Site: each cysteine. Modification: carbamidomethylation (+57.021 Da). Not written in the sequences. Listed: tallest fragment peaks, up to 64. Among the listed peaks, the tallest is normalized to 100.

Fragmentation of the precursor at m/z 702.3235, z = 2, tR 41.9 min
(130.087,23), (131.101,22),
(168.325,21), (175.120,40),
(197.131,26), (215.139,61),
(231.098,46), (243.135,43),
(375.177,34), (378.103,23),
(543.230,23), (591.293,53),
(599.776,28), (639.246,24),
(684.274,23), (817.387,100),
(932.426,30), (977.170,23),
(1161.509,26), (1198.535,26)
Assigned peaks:
175.120	y1 +R
591.293	y4 +PTW(diox)
817.387	y6 +PE
243.135	b2 +EL
375.177	y2-H2O
215.139	a2
231.098	int(TE)
Match: ELTENPEPTW(diox)R
Certainty: 0.40
Measured neutral mass: 1402.632 Da

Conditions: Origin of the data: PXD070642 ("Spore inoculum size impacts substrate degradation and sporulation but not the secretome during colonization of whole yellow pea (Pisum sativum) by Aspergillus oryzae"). The study's record names Lathyrus oleraceus and Aspergillus oryzae RIB40. Sample details: material: aqueous extract of colonized pea; time: 7 days; medium: whole yellow pea (solid-state fermentation). Digestion was done with trypsin. Which instrument? Orbitrap Exploris 480.